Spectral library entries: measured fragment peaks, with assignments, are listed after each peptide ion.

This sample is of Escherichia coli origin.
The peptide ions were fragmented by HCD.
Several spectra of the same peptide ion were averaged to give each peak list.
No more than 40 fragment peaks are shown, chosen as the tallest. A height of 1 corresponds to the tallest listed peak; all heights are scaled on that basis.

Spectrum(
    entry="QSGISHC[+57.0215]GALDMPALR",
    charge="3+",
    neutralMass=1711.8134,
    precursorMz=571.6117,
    Mz=np.array([120.081,129.102,130.087,133.043,136.076,143.118,147.113,157.134,171.077,175.119,185.129,185.165,198.088,201.124,225.098,228.650,229.119,235.144,289.097,341.182,348.192,359.240,405.172,439.266,440.690,456.293,554.746,587.334,595.283,696.331,702.362,741.299,795.400,810.320,815.445,881.357,943.504,958.463,1103.533,1109.470]),
    intensity=np.array([0.45,0.32,0.16,0.11,0.45,0.11,0.16,0.16,0.14,0.39,0.17,0.13,0.09,0.12,0.15,0.16,0.13,0.11,0.10,0.13,0.10,0.13,0.14,0.13,0.13,1.00,0.11,0.64,0.09,0.27,0.53,0.10,0.14,0.19,0.21,0.29,0.26,0.14,0.18,0.20]),
    assignment=["","","","Imm-C(cam)","","","","int AL-CO","","y1","int AL","","b2-H2O","int IS","int SH","y4^2+","int LD","","int C[+57.0215]GA","","","y3","b8-H2O^2+","y4-NH3","b9-H2O^2+","y4","b11-H2O^2+","y5","","","y6","","","b8-NH3","y7","b9-NH3","y9","","y10","b11-NH3"]
)
Match probability: 99%